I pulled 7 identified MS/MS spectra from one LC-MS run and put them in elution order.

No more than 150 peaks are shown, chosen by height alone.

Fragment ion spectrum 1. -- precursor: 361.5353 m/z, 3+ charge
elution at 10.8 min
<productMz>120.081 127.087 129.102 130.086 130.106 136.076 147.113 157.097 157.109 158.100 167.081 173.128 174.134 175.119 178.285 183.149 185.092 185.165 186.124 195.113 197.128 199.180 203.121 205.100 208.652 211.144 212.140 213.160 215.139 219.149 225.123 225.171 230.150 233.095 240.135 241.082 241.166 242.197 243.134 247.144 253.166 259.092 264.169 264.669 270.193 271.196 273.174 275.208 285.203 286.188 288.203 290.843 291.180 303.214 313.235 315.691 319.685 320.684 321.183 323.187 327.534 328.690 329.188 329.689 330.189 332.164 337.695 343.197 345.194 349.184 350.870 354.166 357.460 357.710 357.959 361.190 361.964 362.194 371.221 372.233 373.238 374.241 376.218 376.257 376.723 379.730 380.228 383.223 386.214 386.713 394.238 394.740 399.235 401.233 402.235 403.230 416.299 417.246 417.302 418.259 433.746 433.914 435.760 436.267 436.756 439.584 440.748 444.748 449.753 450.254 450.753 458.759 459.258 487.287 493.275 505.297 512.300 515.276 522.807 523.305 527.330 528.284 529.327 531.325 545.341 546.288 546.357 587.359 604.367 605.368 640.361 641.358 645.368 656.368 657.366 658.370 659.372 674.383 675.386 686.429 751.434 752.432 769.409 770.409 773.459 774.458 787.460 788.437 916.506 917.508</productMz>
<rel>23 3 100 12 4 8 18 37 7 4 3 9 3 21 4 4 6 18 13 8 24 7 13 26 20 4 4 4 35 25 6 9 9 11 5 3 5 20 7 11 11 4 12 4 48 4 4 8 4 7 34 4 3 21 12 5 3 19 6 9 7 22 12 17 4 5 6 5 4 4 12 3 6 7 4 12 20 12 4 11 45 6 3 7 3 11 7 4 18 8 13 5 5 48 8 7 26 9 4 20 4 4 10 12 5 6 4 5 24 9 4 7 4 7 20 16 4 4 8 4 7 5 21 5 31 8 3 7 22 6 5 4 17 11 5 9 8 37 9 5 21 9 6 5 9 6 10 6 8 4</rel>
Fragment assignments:
  120.081 F immonium
  129.102 y1-H2O
  130.086 y1-NH3
  130.106 y1-H2O 13C
  147.113 y1
  205.100 a2
  233.095 b2
  275.208 y2
  332.164 b3
  376.218 y6++
  376.257 y3
  376.723 y6++ 13C
  417.246 y7-NH3++
  487.287 y4-H2O
  505.297 y4
  604.367 y5
  605.368 y5 13C
  751.434 y6
  752.432 y6 13C
Top hit: TMVFVETKK
Probability correct: 90%
Modifications: none
Theoretical neutral mass: 1081.5842 Da
Bonds covered: 7 of 8
Stretches of unproven order: T1-M2

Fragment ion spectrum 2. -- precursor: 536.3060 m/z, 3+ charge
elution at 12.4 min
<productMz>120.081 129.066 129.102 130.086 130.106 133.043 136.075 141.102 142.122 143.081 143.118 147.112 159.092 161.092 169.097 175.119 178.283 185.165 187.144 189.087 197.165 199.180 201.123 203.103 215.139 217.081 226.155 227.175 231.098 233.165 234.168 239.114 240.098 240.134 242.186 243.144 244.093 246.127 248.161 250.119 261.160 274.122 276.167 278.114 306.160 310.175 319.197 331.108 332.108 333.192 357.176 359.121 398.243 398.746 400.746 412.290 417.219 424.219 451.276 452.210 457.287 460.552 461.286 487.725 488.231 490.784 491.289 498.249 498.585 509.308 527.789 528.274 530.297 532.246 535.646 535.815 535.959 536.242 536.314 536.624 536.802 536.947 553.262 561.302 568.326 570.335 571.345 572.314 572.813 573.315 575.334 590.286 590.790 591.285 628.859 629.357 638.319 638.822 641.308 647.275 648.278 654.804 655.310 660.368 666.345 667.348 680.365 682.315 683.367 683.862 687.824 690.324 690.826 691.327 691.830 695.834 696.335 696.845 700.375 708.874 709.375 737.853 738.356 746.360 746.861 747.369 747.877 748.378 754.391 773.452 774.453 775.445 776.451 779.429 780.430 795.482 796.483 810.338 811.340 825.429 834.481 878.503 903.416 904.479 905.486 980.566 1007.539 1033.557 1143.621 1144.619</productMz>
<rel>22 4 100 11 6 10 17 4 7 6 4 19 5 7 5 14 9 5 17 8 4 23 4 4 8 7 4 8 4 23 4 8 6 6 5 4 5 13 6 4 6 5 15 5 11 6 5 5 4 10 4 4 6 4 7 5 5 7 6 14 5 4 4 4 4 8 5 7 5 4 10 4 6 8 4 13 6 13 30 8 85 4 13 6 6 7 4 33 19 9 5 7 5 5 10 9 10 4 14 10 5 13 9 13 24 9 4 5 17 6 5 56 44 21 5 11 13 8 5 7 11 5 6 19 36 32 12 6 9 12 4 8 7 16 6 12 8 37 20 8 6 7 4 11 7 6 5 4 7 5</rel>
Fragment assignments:
  129.102 y1-H2O
  130.086 y1-NH3
  130.106 y1-H2O 13C
  136.075 Y immonium
  147.112 y1
  242.186 b2
  310.175 y2
  424.219 y3
  530.297 p-H2O+++
  553.262 y4
  568.326 y9++
  666.345 y5
  667.348 y5 13C
  683.367 y11++
  683.862 y11++ 13C
  779.429 y6
  780.430 y6 13C
  878.503 y7
  1007.539 y8
Top hit: LKTEKEVLLENYK
Probability correct: 90%
Modifications: none
Theoretical neutral mass: 1605.8978 Da
Bonds covered: 10 of 12
Stretches of unproven order: L1-K2, T3-E4

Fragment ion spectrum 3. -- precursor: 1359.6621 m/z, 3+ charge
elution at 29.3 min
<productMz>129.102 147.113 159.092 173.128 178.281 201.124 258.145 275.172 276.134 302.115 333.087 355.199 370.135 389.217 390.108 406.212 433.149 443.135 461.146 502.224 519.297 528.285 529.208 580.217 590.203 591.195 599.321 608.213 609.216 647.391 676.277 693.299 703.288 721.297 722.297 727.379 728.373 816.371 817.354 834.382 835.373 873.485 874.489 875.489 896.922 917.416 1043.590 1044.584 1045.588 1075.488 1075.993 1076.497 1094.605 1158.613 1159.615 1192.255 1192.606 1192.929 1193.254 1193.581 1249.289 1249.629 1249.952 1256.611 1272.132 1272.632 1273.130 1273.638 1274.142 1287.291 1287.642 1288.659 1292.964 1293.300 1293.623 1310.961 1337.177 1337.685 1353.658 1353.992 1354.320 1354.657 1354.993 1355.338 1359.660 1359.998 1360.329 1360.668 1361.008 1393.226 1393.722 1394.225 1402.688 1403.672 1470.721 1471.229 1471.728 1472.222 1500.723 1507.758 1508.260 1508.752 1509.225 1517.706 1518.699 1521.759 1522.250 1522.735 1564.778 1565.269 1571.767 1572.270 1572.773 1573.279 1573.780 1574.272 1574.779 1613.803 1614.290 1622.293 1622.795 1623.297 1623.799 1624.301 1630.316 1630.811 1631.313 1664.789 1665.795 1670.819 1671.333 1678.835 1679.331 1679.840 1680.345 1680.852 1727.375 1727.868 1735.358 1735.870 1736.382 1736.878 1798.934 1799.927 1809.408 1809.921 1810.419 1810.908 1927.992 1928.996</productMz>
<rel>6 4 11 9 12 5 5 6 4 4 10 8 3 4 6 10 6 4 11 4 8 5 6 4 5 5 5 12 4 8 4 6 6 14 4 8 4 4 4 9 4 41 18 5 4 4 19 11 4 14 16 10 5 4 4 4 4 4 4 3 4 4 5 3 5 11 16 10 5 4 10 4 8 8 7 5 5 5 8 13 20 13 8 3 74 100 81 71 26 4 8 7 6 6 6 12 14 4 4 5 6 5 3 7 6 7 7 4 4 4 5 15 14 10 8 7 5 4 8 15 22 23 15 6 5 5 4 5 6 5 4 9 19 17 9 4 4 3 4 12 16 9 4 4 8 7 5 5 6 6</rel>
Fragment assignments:
  129.102 y1-H2O
  147.113 y1
  258.145 y2-NH3
  275.172 y2
  276.134 int(QF)
  333.087 b3
  355.199 int(PEK)
  389.217 int(GAFL)
  390.108 b4
  406.212 y3
  433.149 a5
  443.135 b5-H2O
  461.146 b5
  519.297 y4
  580.217 a6
  590.203 b6-H2O
  599.321 int(PEKLM)
  608.213 b6
  609.216 b6 13C
  647.391 y5
  693.299 a7
  703.288 b7-H2O
  721.297 b7
  722.297 b7 13C
  727.379 int(PEKLMQ)
  816.371 b8-H2O
  834.382 b8
  873.485 y7
  874.489 y7 13C
  875.489 y7 13C2
  896.922 y15++
  917.416 b9-H2O
  1043.590 y9
  1075.488 y18++
  1075.993 y18++ 13C
  1076.497 y18++ 13C2
  1158.613 y10
  1159.615 y10 13C
  1272.132 b23-NH3++
  1272.632 b23-NH3++ 13C
  1273.130 b23-NH3++ 13C2
  1273.638 b23-NH3++ 13C3
  1287.642 y11
  1353.658 p-H2O+++
  1353.992 p-H2O+++ 13C
  1354.320 p-H2O+++ 13C2
  1354.657 p-H2O+++ 13C3
  1359.660 p+++
  1359.998 p+++ 13C
  1360.329 p+++ 13C2
  1360.668 p+++ 13C3
  1402.688 y12
  1470.721 y25++
  1471.229 y25++ 13C
  1471.728 y25++ 13C2
  1472.222 y25++ 13C3
  1517.706 y13
  1518.699 y13 13C
  1571.767 y27++
  1572.270 y27++ 13C
  1572.773 y27++ 13C2
  1573.279 y27++ 13C3
  1613.803 y28-NH3++
  1622.293 y28++
  1622.795 y28++ 13C
  1623.297 y28++ 13C2
  1623.799 y28++ 13C3
  1664.789 y14
  1665.795 y14 13C
  1678.835 y29++
  1679.331 y29++ 13C
  1679.840 y29++ 13C2
  1680.345 y29++ 13C3
  1735.358 y30++
  1735.870 y30++ 13C
  1736.382 y30++ 13C2
  1736.878 y30++ 13C3
  1798.934 b17
  1799.927 b17 13C
  1927.992 b18
  1928.996 b18 13C
Top hit: C[Carbamidomethyl]GDGAFLLTTTPRPVIVEPMEQFDDEDGLPEKLMQK
Probability correct: 99%
Modifications: carbamidomethylation on C1
Theoretical neutral mass: 4075.9581 Da
Bonds covered: 23 of 35
Stretches of unproven order: C1-D3, P12-V17, P19-E21, G28-L29, P30-E31

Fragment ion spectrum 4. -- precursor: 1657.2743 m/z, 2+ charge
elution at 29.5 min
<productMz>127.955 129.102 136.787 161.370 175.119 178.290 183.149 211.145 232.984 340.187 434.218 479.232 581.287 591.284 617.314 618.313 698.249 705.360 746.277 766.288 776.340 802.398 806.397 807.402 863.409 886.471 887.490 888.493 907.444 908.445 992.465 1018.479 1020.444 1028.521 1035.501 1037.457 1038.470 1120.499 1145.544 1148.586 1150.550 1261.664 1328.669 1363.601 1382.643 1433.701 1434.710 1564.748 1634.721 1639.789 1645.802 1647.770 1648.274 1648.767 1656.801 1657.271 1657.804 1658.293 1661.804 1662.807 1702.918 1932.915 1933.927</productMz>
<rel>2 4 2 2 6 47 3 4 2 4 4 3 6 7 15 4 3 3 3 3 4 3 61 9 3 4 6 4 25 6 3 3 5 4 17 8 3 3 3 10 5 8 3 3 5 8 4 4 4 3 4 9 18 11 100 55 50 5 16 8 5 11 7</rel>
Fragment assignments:
  175.119 y1
  434.218 y3
  581.287 y4
  776.340 b8
  806.397 y6
  807.402 y6 13C
  907.444 y7
  908.445 y7 13C
  1018.479 y8-NH3
  1020.444 b10-NH3
  1035.501 y8
  1037.457 b10
  1148.586 y9
  1150.550 b11
  1261.664 y10
  1363.601 b14-H2O
  1382.643 y25-NH3++
  1433.701 y12
  1434.710 y12 13C
  1564.748 y13
  1634.721 b17-H2O
  1657.271 p++
  1661.804 y14
  1662.807 y14 13C
  1932.915 y17
  1933.927 y17 13C
Top hit: IASSSSENNFLSGSPSSPMGDILQTPQFQMR
Probability correct: 99%
Modifications: none
Theoretical neutral mass: 3312.5391 Da
Bonds covered: 15 of 30
Stretches of unproven order: I1-N8, N9-F10, S12-S14, P15-S17, G20-D21, P26-Q27, Q29-M30

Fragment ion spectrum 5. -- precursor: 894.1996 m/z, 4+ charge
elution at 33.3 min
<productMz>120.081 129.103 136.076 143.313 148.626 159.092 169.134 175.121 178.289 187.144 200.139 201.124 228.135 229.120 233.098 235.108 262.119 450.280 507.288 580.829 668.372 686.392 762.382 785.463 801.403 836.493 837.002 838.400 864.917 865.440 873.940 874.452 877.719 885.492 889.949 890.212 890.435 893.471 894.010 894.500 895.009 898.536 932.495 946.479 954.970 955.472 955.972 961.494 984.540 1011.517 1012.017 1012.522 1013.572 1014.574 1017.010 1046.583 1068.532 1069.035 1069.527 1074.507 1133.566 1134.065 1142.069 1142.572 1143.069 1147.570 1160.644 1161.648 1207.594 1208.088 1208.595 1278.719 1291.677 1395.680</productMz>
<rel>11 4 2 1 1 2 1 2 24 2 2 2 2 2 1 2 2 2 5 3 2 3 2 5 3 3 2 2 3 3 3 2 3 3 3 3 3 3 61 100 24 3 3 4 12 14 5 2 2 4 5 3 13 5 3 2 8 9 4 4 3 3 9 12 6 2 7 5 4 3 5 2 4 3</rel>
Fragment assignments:
  120.081 F immonium
  129.103 y1-H2O
  136.076 Y immonium
  201.124 int(TV)
  228.135 int(NL)
  229.120 int(LD)
  262.119 int(FN)
  507.288 b9++
  580.829 b10++
  668.372 b6-H2O
  686.392 b6
  785.463 b7
  864.917 y14-NH3++
  865.440 y7
  889.949 p-NH3++++
  898.536 b8
  954.970 y15++
  955.472 y15++ 13C
  955.972 y15++ 13C2
  1011.517 y16++
  1012.017 y16++ 13C
  1012.522 y16++ 13C2
  1013.572 b9
  1014.574 b9 13C
  1068.532 y17++
  1069.035 y17++ 13C
  1133.566 y18-NH3++
  1134.065 y18-NH3++ 13C
  1142.069 y18++
  1142.572 y18++ 13C
  1143.069 y18++ 13C2
  1160.644 b10
  1161.648 b10 13C
  1207.594 y19++
  1208.088 y19++ 13C
  1208.595 y19++ 13C2
  1291.677 b11
Top hit: VLRSETVLDFMFNLYQQTEEHKFQEQVSK
Probability correct: 90%
Modifications: none
Theoretical neutral mass: 3572.7610 Da
Bonds covered: 10 of 28
Stretches of unproven order: V1-T6, Y15-K22, F23-K29

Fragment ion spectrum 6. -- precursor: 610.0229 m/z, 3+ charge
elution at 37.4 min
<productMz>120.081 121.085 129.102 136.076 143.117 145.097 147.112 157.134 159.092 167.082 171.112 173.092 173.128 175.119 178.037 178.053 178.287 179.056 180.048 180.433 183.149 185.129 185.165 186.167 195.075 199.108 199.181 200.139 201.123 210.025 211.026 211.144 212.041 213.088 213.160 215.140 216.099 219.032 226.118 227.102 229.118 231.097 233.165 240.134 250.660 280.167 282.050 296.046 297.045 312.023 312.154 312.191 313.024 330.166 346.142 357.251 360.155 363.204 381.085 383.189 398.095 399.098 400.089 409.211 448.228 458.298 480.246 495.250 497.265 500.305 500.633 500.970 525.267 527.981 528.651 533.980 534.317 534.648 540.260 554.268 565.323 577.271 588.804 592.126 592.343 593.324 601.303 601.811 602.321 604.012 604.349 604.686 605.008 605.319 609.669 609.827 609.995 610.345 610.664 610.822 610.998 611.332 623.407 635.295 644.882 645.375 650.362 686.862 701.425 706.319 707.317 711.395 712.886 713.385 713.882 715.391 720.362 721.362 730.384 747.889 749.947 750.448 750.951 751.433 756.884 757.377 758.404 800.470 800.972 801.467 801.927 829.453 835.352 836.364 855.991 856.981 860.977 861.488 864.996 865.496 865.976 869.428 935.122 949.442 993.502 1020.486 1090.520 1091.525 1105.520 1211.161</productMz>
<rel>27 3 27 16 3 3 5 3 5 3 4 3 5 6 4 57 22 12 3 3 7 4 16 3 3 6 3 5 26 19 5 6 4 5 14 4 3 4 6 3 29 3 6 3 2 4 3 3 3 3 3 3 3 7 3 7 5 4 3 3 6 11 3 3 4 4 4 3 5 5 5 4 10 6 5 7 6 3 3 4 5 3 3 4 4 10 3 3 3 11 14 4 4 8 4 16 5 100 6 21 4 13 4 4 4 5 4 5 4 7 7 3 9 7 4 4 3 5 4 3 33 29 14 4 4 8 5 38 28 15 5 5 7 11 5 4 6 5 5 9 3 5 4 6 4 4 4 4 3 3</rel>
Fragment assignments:
  120.081 F immonium
  121.085 F immonium 13C
  129.102 y1-H2O
  147.112 y1
  201.123 a2
  229.118 b2
  312.154 b3-H2O
  312.191 int(TPL)
  330.166 b3
  357.251 y3
  409.211 b4-H2O
  458.298 y4
  500.305 y13+++
  604.012 p-H2O+++
  604.349 p-NH3+++
  604.686 p-NH3+++ 13C
  644.882 y11++
  701.425 y12++
  749.947 y13++
  750.448 y13++ 13C
  750.951 y13++ 13C2
  800.470 y14++
  800.972 y14++ 13C
  801.467 y14++ 13C2
  855.991 y15-H2O++
  864.996 y15++
  865.496 y15++ 13C
  869.428 b8
Top hit: VETPLEEAIKFLTPLK
Probability correct: 99%
Modifications: none
Theoretical neutral mass: 1827.0394 Da
Bonds covered: 9 of 15
Stretches of unproven order: E6-A8, I9-L12, P14-L15

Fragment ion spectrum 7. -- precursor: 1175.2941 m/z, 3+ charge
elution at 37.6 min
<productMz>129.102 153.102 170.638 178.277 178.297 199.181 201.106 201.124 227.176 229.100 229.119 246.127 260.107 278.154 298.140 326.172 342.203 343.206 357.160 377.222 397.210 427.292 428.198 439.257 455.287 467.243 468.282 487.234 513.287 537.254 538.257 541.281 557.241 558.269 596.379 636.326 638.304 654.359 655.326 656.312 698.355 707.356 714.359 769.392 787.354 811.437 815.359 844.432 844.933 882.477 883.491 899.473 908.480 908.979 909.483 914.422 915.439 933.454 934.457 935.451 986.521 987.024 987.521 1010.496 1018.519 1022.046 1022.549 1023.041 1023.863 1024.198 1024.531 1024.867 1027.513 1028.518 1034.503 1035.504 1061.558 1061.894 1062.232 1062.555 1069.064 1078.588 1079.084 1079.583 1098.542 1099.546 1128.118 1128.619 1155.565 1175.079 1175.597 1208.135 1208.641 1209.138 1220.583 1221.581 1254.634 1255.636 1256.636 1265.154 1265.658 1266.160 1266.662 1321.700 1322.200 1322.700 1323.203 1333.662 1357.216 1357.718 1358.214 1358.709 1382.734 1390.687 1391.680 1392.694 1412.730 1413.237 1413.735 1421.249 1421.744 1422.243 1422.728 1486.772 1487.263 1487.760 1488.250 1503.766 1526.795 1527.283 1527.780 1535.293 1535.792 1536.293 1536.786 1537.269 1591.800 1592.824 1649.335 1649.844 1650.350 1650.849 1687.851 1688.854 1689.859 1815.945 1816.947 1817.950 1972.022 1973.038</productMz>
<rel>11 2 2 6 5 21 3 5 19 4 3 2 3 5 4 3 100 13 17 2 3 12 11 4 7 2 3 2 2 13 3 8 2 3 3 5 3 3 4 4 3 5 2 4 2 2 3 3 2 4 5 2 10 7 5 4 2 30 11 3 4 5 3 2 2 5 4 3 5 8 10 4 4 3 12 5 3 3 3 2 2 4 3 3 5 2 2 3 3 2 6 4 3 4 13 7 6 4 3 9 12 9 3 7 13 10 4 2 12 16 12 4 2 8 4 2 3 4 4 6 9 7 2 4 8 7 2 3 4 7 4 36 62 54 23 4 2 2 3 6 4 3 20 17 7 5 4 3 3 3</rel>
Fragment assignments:
  129.102 y1-H2O
  199.181 a2
  201.106 int(PM-CO)
  201.124 int(SL)
  227.176 b2
  229.100 int(PM)
  229.119 int(LD)
  260.107 int(MQ)
  278.154 y2
  298.140 int(PEA)
  326.172 int(DLP)
  342.203 b3
  343.206 b3 13C
  357.160 int(PMQ)
  377.222 y3
  397.210 int(PEAV)
  427.292 a4
  428.198 int(PMQA)
  439.257 int(LDLP)
  455.287 b4
  468.282 int(PSLGI)
  487.234 int(LNC[Carbamidomethyl]V)
  537.254 y4
  538.257 y4 13C
  541.281 int(PMQAL)
  557.241 int(PEAVC[Carbamidomethyl])
  636.326 y5
  654.359 int(PSLGIW)
  655.326 int(PMQALN)
  656.312 int(PEAVC[Carbamidomethyl]V)
  707.356 y6
  811.437 b7
  844.432 y15++
  844.933 y15++ 13C
  882.477 b8
  899.473 y16-H2O++
  908.480 y16++
  908.979 y16++ 13C
  909.483 y16++ 13C2
  915.439 y8-H2O
  933.454 y8
  934.457 y8 13C
  986.521 y18++
  987.024 y18++ 13C
  987.521 y18++ 13C2
  1022.046 y19++
  1022.549 y19++ 13C
  1034.503 y9
  1035.504 y9 13C
  1061.558 y29+++
  1061.894 y29+++ 13C
  1062.232 y29+++ 13C2
  1078.588 y20++
  1079.084 y20++ 13C
  1079.583 y20++ 13C2
  1128.118 y21++
  1128.619 y21++ 13C
  1208.135 y22++
  1208.641 y22++ 13C
  1209.138 y22++ 13C2
  1220.583 y10
  1221.581 y10 13C
  1265.154 y23++
  1265.658 y23++ 13C
  1266.160 y23++ 13C2
  1266.662 y23++ 13C3
  1321.700 y24++
  1322.200 y24++ 13C
  1322.700 y24++ 13C2
  1323.203 y24++ 13C3
  1333.662 y11
  1357.216 y25++
  1357.718 y25++ 13C
  1358.214 y25++ 13C2
  1358.709 y25++ 13C3
  1390.687 y12
  1391.680 y12 13C
  1392.694 y12 13C2
  1412.730 y26-NH3++
  1413.237 y26-NH3++ 13C
  1413.735 y26-NH3++ 13C2
  1421.249 y26++
  1421.744 y26++ 13C
  1422.243 y26++ 13C2
  1486.772 y27++
  1487.263 y27++ 13C
  1487.760 y27++ 13C2
  1488.250 y27++ 13C3
  1503.766 y13
  1535.293 y28++
  1535.792 y28++ 13C
  1536.293 y28++ 13C2
  1536.786 y28++ 13C3
  1592.824 b15-NH3
  1649.335 y30++
  1649.844 y30++ 13C
  1650.350 y30++ 13C2
  1650.849 y30++ 13C3
  1687.851 y15
  1688.854 y15 13C
  1689.859 y15 13C2
  1815.945 y16
  1816.947 y16 13C
  1817.950 y16 13C2
Top hit: LLDLPMQALNC[Carbamidomethyl]VLAGVKPSLGIWTPEAVC[Carbamidomethyl]VMK
Probability correct: 99%
Modifications: carbamidomethylation on C11 and carbamidomethylation on C29
Theoretical neutral mass: 3522.8475 Da
Bonds covered: 26 of 31
Stretches of unproven order: G15-V16, P18-S19, P25-E26, M31-K32

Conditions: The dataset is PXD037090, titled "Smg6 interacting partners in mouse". organism=Mus musculus. Recorded for this sample: material: chromatoid body from testis; genotype: control (Smg6 floxed, Ngn3-Cre negative); extract: DDX4 immunoprecipitation (chromatoid body isolation). Digestion of the proteins employed trypsin. Spectra were acquired by HCD fragmentation; the instrument was LTQ Orbitrap Elite.